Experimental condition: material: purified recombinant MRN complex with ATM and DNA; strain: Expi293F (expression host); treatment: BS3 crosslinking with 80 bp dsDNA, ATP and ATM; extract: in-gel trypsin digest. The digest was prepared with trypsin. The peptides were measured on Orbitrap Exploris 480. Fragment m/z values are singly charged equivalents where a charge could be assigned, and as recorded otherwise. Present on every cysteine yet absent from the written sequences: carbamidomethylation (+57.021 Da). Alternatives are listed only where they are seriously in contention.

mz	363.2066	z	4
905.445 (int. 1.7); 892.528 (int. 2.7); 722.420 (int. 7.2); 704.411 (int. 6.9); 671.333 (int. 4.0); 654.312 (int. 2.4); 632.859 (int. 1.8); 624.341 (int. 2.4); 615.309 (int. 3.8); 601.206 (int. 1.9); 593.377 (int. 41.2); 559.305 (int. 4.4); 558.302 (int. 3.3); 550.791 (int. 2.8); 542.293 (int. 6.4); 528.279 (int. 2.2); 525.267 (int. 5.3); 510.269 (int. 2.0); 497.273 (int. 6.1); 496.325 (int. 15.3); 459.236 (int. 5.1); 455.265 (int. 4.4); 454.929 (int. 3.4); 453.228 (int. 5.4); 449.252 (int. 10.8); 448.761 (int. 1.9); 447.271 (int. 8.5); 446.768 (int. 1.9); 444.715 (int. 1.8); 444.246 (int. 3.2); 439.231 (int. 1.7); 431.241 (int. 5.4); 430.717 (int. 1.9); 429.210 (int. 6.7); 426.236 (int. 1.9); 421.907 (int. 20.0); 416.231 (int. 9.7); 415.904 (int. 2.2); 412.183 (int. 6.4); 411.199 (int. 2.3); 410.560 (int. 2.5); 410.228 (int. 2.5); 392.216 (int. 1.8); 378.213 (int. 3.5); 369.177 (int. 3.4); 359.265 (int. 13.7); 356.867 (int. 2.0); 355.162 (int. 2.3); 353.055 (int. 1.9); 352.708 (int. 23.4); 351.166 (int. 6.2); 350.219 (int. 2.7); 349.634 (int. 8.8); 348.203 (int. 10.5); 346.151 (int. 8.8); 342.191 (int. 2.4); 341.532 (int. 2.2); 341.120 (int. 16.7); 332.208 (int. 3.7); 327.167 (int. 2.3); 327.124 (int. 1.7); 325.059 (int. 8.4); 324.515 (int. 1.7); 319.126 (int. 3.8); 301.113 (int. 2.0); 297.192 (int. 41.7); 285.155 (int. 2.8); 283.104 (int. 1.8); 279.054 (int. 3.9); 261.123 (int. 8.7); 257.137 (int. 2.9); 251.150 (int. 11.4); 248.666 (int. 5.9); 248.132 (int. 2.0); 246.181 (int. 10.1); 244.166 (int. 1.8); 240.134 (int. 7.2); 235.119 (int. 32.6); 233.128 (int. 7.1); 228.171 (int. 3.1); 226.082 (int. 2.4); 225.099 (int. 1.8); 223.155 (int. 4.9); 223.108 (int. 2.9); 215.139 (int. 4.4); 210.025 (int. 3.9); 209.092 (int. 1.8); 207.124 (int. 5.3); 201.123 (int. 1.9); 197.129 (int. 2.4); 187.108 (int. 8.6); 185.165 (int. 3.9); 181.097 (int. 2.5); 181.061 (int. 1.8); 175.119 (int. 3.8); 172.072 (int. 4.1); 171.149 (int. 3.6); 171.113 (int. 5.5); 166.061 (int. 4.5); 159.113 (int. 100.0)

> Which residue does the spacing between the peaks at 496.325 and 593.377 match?
Gap: 97.052 | Match: proline (P) | Residue mass: 97.053

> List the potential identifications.
SVKENGLEPHLVK
ID confidence: 99%

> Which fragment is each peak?
  159.11 a2
  171.11 internal GL
  172.07 internal NG
  187.11 b2
  207.12 internal PH-CO
  223.16 internal HL-CO
  228.17 y2-H2O
  235.12 internal PH
  246.18 y2
  248.67 y4^2
  251.15 internal HL
  283.10 internal ENG-H2O
  285.16 internal NGL
  297.19 y5^2
  301.11 internal ENG
  348.20 internal PHL
  350.22 internal HLV
  352.71 y6-H2O^2
  359.27 y3
  421.91 y11^3
  426.24 b4-H2O
  429.21 internal KENG
  444.25 b4
  446.77 y8^2
  447.27 internal PHLV
  454.93 y12^3
  455.27 y12^3 isotope
  496.33 y4
  559.31 y10-H2O^2
  593.38 y5
  615.31 b6
  704.41 y6-H2O
  722.42 y6
  892.53 y8

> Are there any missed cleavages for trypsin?
Cleavage was missed after K3, for a total of 1.